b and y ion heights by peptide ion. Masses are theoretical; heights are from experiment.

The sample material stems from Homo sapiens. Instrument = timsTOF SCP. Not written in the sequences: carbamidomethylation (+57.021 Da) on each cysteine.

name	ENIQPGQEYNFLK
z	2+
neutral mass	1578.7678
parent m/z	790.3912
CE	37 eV
peak_mz=244.0928 | y=100 | id=b2+
peak_mz=357.1768 | y=46 | id=b3+
peak_mz=407.2653 | y=33 | id=y3+
peak_mz=485.2354 | y=39 | id=b4+
peak_mz=521.3082 | y=39 | id=y4+
peak_mz=582.2882 | y=33 | id=b5+
peak_mz=684.3715 | y=35 | id=y5+
peak_mz=941.4727 | y=10 | id=y7+
peak_mz=998.4942 | y=28 | id=y8+
peak_mz=1095.5470 | y=23 | id=y9+
peak_mz=1223.6055 | y=21 | id=y10+

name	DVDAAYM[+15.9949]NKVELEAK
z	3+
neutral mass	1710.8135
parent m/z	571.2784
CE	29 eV
peak_mz=539.2841 | y=56 | id=y9++
peak_mz=589.3192 | y=81 | id=y5+
peak_mz=620.8157 | y=90 | id=y10++
peak_mz=656.3343 | y=68 | id=y11++
peak_mz=688.3876 | y=38 | id=y6+
peak_mz=691.8528 | y=100 | id=y12++
peak_mz=749.3663 | y=61 | id=y13++
peak_mz=816.4825 | y=37 | id=y7+
peak_mz=930.5255 | y=18 | id=y8+
peak_mz=1077.5609 | y=16 | id=y9+

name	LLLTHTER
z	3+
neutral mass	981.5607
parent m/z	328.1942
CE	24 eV
peak_mz=203.1082 | y=3 | id=y3++
peak_mz=227.1754 | y=6 | id=b2+
peak_mz=271.6377 | y=27 | id=y4++
peak_mz=304.1616 | y=15 | id=y2+
peak_mz=322.1616 | y=20 | id=y5++
peak_mz=378.7036 | y=9 | id=y6++
peak_mz=405.2092 | y=100 | id=y3+
peak_mz=435.2456 | y=3 | id=y7++
peak_mz=542.2681 | y=79 | id=y4+
peak_mz=643.3158 | y=83 | id=y5+
peak_mz=756.3999 | y=26 | id=y6+

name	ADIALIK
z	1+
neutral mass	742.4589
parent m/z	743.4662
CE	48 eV
peak_mz=260.1969 | y=18 | id=y2+
peak_mz=300.1554 | y=51 | id=b3+
peak_mz=371.1925 | y=100 | id=b4+
peak_mz=373.2809 | y=40 | id=y3+
peak_mz=444.3181 | y=58 | id=y4+
peak_mz=484.2766 | y=70 | id=b5+
peak_mz=557.4021 | y=30 | id=y5+
peak_mz=597.3607 | y=22 | id=b6+
peak_mz=672.4291 | y=12 | id=y6+

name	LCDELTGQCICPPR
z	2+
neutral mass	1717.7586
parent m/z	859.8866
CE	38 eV
peak_mz=274.1220 | y=57 | id=b2+
peak_mz=369.2245 | y=96 | id=y3+
peak_mz=389.1489 | y=71 | id=b3+
peak_mz=518.1915 | y=49 | id=b4+
peak_mz=529.2551 | y=100 | id=y4+
peak_mz=631.2756 | y=75 | id=b5+
peak_mz=642.3392 | y=34 | id=y5+
peak_mz=732.3232 | y=69 | id=b6+
peak_mz=802.3698 | y=12 | id=y6+
peak_mz=917.4033 | y=64 | id=b8+
peak_mz=930.4284 | y=90 | id=y7+
peak_mz=987.4499 | y=11 | id=y8+
peak_mz=1077.4340 | y=32 | id=b9+
peak_mz=1088.4976 | y=73 | id=y9+
peak_mz=1190.5181 | y=32 | id=b10+
peak_mz=1201.5817 | y=45 | id=y10+
peak_mz=1350.5487 | y=49 | id=b11+
peak_mz=1445.6511 | y=29 | id=y12+

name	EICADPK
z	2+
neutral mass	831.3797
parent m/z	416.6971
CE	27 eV
peak_mz=244.1656 | y=97 | id=y2+
peak_mz=359.1925 | y=86 | id=y3+
peak_mz=430.2296 | y=100 | id=y4+
peak_mz=590.2603 | y=65 | id=y5+
peak_mz=703.3444 | y=72 | id=y6+

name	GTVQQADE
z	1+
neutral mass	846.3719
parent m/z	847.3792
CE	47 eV
peak_mz=386.2034 | y=100 | id=b4+
peak_mz=462.1831 | y=50 | id=y4+
peak_mz=514.2620 | y=41 | id=b5+
peak_mz=585.2991 | y=89 | id=b6+
peak_mz=590.2416 | y=61 | id=y5+
peak_mz=689.3101 | y=50 | id=y6+
peak_mz=700.3260 | y=77 | id=b7+

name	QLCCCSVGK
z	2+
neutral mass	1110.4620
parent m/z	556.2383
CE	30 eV
peak_mz=204.1343 | y=100 | id=y2+
peak_mz=303.2027 | y=81 | id=y3+
peak_mz=390.2347 | y=86 | id=y4+
peak_mz=402.1806 | y=89 | id=b3+
peak_mz=550.2654 | y=92 | id=y5+
peak_mz=562.2112 | y=65 | id=b4+
peak_mz=710.2960 | y=99 | id=y6+
peak_mz=809.2739 | y=47 | id=b6+
peak_mz=870.3267 | y=87 | id=y7+
peak_mz=965.3638 | y=36 | id=b8+
peak_mz=983.4107 | y=38 | id=y8+

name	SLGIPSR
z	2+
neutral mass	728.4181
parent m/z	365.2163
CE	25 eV
peak_mz=258.1448 | y=59 | id=b3+
peak_mz=262.1510 | y=36 | id=y2+
peak_mz=359.2037 | y=77 | id=y3+
peak_mz=472.2878 | y=59 | id=y4+
peak_mz=529.3093 | y=100 | id=y5+
peak_mz=642.3933 | y=4 | id=y6+

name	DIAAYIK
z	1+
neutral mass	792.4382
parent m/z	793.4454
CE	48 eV
peak_mz=260.1969 | y=100 | id=y2+
peak_mz=300.1554 | y=82 | id=b3+
peak_mz=371.1925 | y=76 | id=b4+
peak_mz=423.2602 | y=81 | id=y3+
peak_mz=494.2973 | y=47 | id=y4+
peak_mz=534.2559 | y=86 | id=b5+
peak_mz=565.3344 | y=53 | id=y5+
peak_mz=647.3399 | y=65 | id=b6+